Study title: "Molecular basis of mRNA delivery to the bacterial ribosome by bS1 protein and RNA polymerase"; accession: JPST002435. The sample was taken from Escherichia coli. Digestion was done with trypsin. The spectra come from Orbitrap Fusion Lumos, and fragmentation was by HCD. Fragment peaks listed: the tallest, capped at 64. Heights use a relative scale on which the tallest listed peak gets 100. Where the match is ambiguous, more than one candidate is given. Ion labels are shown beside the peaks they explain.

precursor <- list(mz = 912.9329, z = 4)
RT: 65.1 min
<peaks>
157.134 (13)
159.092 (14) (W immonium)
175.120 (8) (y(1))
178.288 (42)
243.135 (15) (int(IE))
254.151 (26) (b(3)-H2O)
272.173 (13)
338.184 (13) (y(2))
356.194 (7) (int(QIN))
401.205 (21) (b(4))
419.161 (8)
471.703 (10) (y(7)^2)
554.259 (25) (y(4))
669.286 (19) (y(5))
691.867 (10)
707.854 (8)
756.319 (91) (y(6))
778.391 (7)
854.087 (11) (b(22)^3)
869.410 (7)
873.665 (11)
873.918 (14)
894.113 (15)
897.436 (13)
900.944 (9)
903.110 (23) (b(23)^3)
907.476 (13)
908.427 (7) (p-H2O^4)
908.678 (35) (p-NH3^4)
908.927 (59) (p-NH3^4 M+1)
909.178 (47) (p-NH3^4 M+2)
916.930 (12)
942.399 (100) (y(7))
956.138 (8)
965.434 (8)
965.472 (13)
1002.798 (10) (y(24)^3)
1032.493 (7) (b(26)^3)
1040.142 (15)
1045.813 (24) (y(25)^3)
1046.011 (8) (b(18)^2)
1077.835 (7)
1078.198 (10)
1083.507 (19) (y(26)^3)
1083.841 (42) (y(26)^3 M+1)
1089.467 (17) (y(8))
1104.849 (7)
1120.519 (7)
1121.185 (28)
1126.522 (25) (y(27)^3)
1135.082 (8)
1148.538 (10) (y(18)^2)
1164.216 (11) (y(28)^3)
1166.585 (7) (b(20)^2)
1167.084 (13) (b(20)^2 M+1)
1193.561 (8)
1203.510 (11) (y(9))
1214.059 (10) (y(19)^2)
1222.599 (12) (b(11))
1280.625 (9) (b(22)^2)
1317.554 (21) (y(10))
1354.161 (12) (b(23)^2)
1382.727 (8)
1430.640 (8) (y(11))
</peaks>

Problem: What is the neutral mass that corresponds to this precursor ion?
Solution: M = (m/z − 1.00728) × 4 = 3647.702 Da.

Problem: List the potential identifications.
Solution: ASIEIEIDHDVMTEEKLHQINNFWSDSEYR - almost certain

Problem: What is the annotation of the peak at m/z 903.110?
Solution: m/z 903.110 is assigned as b(23)^3, that is, the first 23 residues (ASIEIEIDHDVMTEEKLHQINNF), charge 3+.

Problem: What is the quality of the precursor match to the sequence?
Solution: That is an error of +5.1 ppm, since the calculated m/z is 912.9282.